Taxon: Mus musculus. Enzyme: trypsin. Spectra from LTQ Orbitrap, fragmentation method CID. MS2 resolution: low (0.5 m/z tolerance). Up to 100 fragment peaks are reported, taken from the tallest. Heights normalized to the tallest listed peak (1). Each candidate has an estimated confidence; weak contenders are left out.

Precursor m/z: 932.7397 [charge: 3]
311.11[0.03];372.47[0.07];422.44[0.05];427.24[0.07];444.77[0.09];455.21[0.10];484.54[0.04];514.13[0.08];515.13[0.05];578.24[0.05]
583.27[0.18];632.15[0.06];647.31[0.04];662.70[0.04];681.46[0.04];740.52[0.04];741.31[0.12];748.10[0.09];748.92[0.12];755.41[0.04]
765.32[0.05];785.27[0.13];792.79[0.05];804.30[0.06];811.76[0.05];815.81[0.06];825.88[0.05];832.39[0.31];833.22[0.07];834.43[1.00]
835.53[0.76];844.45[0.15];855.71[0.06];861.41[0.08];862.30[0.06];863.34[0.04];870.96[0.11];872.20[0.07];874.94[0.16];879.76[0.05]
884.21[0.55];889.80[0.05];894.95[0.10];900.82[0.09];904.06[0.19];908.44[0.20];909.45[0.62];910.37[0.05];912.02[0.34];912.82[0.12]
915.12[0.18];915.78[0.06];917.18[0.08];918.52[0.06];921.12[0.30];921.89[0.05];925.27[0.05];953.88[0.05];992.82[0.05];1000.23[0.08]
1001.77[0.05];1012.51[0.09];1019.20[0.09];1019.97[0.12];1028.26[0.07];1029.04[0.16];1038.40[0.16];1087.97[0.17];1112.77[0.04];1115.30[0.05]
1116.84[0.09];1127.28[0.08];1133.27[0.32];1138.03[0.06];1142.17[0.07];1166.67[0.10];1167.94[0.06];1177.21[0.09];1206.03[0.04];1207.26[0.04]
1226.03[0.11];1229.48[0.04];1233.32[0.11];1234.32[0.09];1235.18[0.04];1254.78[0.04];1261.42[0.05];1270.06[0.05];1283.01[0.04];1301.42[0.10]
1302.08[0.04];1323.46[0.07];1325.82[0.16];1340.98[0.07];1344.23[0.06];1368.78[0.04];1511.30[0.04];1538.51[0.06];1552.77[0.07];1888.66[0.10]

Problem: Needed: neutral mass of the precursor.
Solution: Result 2795.197 Da; calc: (m/z − 1.00728) × 3.

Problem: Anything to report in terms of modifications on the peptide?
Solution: Yes: carbamidomethylation on C12.

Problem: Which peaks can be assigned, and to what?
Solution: 311.11 (b4-18), 427.24 (y4-17), 455.21 (y9^2), 514.13 (b7), 741.31 (y7), 748.10 (y16^2), 765.32 (b17^2), 815.81 (b18^2), 832.39 (y18^2), 844.45 (b19^2), 870.96 (b20-18^2), 879.76 (b20^2), 909.45 (y9), 910.37 (y9 13C), 912.02 (y19^2), 992.82 (b22^2), 1019.97 (y21^2), 1038.40 (y10), 1115.30 (b12-18), 1133.27 (b12), 1142.17 (y23^2), 1166.67 (y12), 1177.21 (b26^2), 1206.03 (y25^2), 1270.06 (y27^2), 1301.42 (b14), 1325.82 (b29^2 or y28-18^2)

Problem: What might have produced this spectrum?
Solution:
  GAEAGGADENTC(cam)PAGNGTGAEPAPEAEPAK	0.99

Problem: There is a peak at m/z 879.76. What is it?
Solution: m/z 879.76 = b20^2; the first 20 residues (GAEAGGADENTCPAGNGTGA), charge 2+.